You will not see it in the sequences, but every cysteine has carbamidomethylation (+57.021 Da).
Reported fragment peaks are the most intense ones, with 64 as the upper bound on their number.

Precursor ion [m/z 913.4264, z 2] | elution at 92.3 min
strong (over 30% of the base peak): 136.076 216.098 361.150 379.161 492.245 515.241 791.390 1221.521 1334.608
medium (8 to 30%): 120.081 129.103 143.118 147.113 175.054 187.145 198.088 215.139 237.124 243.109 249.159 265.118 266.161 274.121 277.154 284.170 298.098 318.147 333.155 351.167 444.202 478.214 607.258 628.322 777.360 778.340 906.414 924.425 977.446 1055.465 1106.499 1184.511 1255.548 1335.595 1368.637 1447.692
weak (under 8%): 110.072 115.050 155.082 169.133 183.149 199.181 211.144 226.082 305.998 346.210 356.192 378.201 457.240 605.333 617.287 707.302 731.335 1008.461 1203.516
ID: (+43.01)-ATYLIDEADYIACHK
Estimated confidence: fairly confident
Modified residues: carbamylation on the N-terminus | Theoretical neutral mass: 1824.8353 Da | Matched intensity: 73% | Backbone bonds with an ion: 14 of 14 | Order taken from the database: none
Ions assigned: {"immonium H": 110.072, "b1": 115.050, "y1-H2O": 129.103, "immonium Y": 136.076, "y1": 147.113, "b2-H2O": 198.088, "b2": 216.098, "int(TY-CO)": 237.124, "int(YL-CO)": 249.159, "int(TY)": 265.118, "y2-H2O": 266.161, "int(YL)": 277.154, "y2": 284.170, "int(CH)": 298.098, "a3": 351.167, "b3-H2O": 361.150, "int(TYL)": 378.201, "b3": 379.161, "y3": 444.202, "b4": 492.245, "y4": 515.241, "b5": 605.333, "y5": 628.322, "y6": 791.390, "y7": 906.414, "y8": 977.446, "y9": 1106.499, "y10-H2O": 1203.516, "y10": 1221.521, "y11": 1334.608, "y12": 1447.692}

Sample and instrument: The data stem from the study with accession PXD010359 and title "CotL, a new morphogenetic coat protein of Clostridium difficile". The sample was obtained from Clostridioides difficile 630. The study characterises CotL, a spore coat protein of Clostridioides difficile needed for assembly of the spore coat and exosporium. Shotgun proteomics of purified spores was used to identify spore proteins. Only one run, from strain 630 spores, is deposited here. The sample: strain: 630; material: spores; extract: total spore proteins, urea 8 M. The peptides result from digestion with trypsin. Acquisition details: instrument Q Exactive HF, fragmentation HCD.